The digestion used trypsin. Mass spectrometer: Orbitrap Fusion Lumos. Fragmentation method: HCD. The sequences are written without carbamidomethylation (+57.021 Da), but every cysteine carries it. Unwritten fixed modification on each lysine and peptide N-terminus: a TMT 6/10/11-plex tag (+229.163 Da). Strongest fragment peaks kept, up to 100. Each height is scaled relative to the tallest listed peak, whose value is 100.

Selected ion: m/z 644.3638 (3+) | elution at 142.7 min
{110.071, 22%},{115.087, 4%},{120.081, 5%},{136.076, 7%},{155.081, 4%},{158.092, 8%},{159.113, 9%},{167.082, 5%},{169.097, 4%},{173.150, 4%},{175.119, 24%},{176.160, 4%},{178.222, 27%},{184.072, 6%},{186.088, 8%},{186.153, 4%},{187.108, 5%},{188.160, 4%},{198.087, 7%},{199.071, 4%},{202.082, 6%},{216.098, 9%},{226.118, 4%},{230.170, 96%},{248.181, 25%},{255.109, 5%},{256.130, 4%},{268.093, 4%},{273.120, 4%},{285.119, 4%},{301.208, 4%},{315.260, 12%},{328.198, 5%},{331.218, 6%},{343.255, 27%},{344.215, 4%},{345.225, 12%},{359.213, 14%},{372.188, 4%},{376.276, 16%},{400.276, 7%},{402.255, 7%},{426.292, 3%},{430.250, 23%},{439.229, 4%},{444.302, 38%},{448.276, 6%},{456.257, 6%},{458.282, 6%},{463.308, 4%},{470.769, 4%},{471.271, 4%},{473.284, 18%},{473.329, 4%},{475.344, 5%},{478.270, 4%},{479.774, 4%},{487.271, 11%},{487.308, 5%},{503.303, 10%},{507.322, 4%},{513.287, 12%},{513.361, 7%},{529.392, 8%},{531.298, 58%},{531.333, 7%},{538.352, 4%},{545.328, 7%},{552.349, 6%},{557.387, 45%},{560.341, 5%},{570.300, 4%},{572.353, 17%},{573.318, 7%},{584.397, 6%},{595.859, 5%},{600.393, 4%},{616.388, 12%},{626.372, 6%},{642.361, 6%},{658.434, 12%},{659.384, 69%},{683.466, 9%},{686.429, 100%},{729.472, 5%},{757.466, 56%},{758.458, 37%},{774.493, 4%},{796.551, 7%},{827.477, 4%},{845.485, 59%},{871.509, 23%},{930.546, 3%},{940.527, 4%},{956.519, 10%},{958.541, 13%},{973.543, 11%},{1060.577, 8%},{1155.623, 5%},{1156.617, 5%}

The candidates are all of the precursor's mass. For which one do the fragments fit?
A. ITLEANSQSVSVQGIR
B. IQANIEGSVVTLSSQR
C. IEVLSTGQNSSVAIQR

A, namely ITLEANSQSVSVQGIR.

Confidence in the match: almost certain
Ions assigned: 158.09 -> y1-17; 159.11 -> internal SV-28; 169.10 -> internal SV-18; 175.12 -> y1; 184.07 -> internal NS-18; 186.09 -> internal AN; 187.11 -> internal SV; 198.09 -> internal SQ-18; 202.08 -> internal NS; 216.10 -> internal SQ; 230.17 -> intact tag; 255.11 -> internal ANS-18; 273.12 -> internal ANS; 315.26 -> a1; 328.20 -> y3-17; 343.26 -> b1; 345.23 -> y3; 372.19 -> internal SVQG; 426.29 -> b2-18; 444.30 -> b2; 456.26 -> y4-17; 473.28 -> y4; 478.27 -> y9-18^2; 487.27 -> y9^2; 529.39 -> a3; 557.39 -> b3; 572.35 -> y5; 642.36 -> y6-17; 658.43 -> a4; 659.38 -> y6; 686.43 -> b4; 729.47 -> a5; 757.47 -> b5; 758.46 -> y7; 827.48 -> y8-18; 845.49 -> y8; 871.51 -> b6; 930.55 -> a7; 940.53 -> b7-18; 956.52 -> y9-17; 958.54 -> b7; 973.54 -> y9; 1060.58 -> y10; 1155.62 -> b9-18; 1156.62 -> b9-18+i